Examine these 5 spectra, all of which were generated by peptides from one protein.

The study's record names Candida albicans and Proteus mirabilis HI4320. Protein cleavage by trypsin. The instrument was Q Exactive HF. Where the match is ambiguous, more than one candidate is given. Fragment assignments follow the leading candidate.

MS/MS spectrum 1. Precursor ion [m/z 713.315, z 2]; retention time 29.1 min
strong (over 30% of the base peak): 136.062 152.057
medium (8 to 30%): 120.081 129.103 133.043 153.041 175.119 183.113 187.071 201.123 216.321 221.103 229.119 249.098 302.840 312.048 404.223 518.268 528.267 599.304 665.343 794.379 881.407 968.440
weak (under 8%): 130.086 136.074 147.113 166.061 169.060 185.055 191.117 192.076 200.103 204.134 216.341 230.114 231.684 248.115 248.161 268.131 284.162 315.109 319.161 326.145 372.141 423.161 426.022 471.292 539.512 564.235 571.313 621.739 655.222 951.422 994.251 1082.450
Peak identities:
- 175.119: y1 +R
- 404.223: y3 +TQ
- 518.268: y4 +N
- 665.343: y5 +F
- 794.379: y6 +E
- 881.407: y7 +S
- 968.440: y8 +S
- 229.119: b2 +LD
- 951.422: y8-NH3
- 201.123: a2
- 120.081: F immonium
Interpretation: LDDNSSEFNTQR - high

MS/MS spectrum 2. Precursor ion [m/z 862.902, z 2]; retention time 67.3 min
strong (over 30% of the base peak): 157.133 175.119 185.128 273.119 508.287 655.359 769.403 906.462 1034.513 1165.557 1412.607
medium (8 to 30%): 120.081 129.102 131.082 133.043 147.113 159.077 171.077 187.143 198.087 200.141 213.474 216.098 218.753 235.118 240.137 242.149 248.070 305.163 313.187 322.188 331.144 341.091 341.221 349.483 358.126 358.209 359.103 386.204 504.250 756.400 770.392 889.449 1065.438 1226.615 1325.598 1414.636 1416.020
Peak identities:
- 175.119: y1 +R
- 322.188: y2 +F
- 508.287: y4 +SV
- 655.359: y5 +F
- 769.403: y6 +N
- 906.462: y7 +H
- 1034.513: y8 +Q
- 1165.557: y9 +M
- 1325.598: y10 +C[Carbamidomethyl]
- 1412.607: y11 +S
- 185.128: b2 +AL
- 313.187: b3 +Q
- 305.163: y2-NH3
- 157.133: a2
- 198.087: internal QS-H2O
- 216.098: internal QS
- 242.149: internal LQ
- 248.070: internal SC[Carbamidomethyl]
- 120.081: F immonium
- 133.043: C(cam) immonium
Interpretation: ALQSC[Carbamidomethyl]MQHNFSVFR - high

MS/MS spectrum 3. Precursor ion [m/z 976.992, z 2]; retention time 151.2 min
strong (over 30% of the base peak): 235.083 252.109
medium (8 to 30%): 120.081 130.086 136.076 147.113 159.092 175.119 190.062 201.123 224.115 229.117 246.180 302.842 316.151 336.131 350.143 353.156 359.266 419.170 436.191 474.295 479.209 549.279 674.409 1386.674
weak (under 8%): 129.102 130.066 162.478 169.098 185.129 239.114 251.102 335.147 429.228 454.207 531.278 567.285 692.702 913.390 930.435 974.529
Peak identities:
- 147.113: y1 +K
- 246.180: y2 +V
- 359.266: y3 +L
- 474.295: y4 +D
- 674.409: y6 +SL
- 1386.674: y11
- 252.109: b2 +NH
- 353.156: b3 +T
- 454.207: b4 +T
- 567.285: b5 +I
- 930.435: b8 +FSE
- 129.102: y1-H2O
- 130.086: y1-NH3
- 235.083: b2-NH3
- 335.147: b3-H2O
- 336.131: b3-NH3
- 436.191: b4-H2O
- 549.279: b5-H2O
- 913.390: b8-NH3
- 224.115: a2
- 201.123: internal SL
- 229.117: internal LD
- 239.114: internal HT
- 251.102: internal YS
- 316.151: internal SLD
- 120.081: F immonium
- 136.076: Y immonium
- 159.092: W immonium
Interpretation: NHTTIFSEWYSLDLVK - high

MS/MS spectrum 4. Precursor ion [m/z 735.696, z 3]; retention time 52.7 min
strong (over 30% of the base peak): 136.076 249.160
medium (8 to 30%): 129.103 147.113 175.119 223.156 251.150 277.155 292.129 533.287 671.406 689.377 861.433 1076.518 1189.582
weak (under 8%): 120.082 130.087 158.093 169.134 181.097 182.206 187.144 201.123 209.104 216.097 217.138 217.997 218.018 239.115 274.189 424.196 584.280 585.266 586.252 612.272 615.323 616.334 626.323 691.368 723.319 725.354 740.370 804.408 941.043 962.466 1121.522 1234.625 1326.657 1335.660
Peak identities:
- 175.119: y1 +R
- 274.189: y2 +V
- 533.287: y5 +GMA
- 689.377: y7 +GV
- 804.408: y8 +D
- 861.433: y9 +G
- 962.466: y10 +T
- 1076.518: y11 +N
- 1326.657: y13 +HI
- 277.155: b2 +IY
- 158.093: y1-NH3
- 615.323: y6-NH3
- 249.160: a2
- 209.104: internal AH
- 216.097: internal QS
- 223.156: internal HI-CO
- 251.150: internal HI
- 292.129: internal YQ
- 424.196: internal TNAH
- 136.076: Y immonium
Interpretation: IYQSTTNAHINTGDGVGMAVR - high

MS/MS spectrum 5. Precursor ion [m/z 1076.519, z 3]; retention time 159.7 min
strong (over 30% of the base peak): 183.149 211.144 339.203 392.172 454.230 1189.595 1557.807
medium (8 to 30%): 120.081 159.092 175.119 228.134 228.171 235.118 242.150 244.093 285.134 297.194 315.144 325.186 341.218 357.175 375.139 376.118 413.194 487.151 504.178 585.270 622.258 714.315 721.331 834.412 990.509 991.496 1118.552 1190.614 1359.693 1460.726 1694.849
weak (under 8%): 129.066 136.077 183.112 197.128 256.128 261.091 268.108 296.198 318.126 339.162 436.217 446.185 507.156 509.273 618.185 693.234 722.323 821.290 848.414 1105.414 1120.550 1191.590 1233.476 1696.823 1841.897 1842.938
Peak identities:
- 175.119: y1 +R
- 392.172: y3 +GC[Carbamidomethyl]
- 622.258: y5 +TE
- 721.331: y6 +V
- 834.412: y7 +L
- 990.509: y9 +GV
- 1118.552: y11 +GA
- 1189.595: y12 +A
- 1359.693: y14 +GI
- 1460.726: y15 +T
- 1557.807: y16 +P
- 1694.849: y17 +H
- 1841.897: y18 +F
- 129.066: b2 +AG
- 228.134: b3 +V
- 325.186: b4 +P
- 318.126: y2-NH3
- 375.139: y3-NH3
- 504.178: y4-NH3
- 297.194: a4
- 242.150: internal GIA
- 256.128: internal PTG
- 339.203: internal PLQ
- 341.218: internal AGVL
- 357.175: internal LQD
- 376.118: internal DME
- 413.194: internal QFH
- 446.185: internal MWQ
- 454.230: internal PLQD
- 507.156: internal DMEM
- 585.270: internal PLQDM
- 714.315: internal PLQDME
- 120.081: F immonium
- 159.092: W immonium
Interpretation: AGVPLQDMEMWQFHPTGIAGAGVLVTEGC[Carbamidomethyl]R - high

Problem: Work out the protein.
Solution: Succinate dehydrogenase flavoprotein subunit (sdhA, B4ESQ7, Proteus mirabilis).

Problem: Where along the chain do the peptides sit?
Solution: NHTTIFSEWYSLDLVK (156-171), IYQSTTNAHINTGDGVGMAVR (208-228), AGVPLQDMEMWQFHPTGIAGAGVLVTEGCR (229-258), ALQSCMQHNFSVFR (462-475), LDDNSSEFNTQR (499-510).

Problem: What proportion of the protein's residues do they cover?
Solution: 16% of the protein: 93 of 588 residues.